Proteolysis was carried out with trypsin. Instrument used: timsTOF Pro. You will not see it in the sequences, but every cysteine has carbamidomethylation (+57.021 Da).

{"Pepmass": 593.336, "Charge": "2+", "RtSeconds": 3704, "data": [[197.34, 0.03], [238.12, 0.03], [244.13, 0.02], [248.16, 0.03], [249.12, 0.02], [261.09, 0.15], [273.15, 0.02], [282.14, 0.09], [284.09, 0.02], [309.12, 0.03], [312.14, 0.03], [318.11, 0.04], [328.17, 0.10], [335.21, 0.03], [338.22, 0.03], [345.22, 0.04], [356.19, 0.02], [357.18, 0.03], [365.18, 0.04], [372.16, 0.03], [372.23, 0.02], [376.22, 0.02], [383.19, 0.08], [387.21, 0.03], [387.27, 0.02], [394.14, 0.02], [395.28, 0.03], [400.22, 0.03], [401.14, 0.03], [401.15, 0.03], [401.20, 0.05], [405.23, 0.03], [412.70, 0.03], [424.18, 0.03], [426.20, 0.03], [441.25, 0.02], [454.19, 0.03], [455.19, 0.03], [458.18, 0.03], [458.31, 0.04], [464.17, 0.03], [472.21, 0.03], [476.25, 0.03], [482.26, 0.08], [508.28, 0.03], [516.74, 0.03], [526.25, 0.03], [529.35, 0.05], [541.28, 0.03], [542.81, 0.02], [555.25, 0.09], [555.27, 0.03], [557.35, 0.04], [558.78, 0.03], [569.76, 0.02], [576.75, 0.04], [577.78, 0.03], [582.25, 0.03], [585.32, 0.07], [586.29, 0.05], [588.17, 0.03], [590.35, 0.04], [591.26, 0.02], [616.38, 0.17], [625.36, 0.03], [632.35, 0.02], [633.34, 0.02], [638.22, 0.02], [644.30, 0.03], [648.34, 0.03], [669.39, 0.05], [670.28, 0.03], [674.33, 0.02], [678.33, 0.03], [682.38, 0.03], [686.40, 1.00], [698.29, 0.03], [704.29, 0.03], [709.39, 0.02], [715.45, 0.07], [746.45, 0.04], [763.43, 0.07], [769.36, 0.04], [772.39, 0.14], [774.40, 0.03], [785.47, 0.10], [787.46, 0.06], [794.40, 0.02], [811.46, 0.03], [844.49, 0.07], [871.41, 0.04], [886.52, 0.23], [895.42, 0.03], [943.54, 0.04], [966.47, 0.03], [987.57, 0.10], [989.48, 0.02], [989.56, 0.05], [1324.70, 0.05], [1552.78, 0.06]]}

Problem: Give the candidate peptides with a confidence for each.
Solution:
#1 TPTTVPMVIAR, probability 0.99

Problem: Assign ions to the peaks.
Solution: 282.14 b(3)-H2O; 383.19 b(4)-H2O; 401.20 b(4); 441.25 int. PMVI; 458.31 y(4); 482.26 b(5)-H2O; 542.81 y(10)²⁺; 686.40 y(6); 785.47 y(7); 886.52 y(8); 987.57 y(9)

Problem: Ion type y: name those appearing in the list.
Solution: y4, y6, y7, y8, y9 and y10.

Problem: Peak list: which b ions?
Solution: b4.

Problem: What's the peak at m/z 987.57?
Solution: m/z 987.57, ion y(9), the last 9 residues (TTVPMVIAR), charge 1+.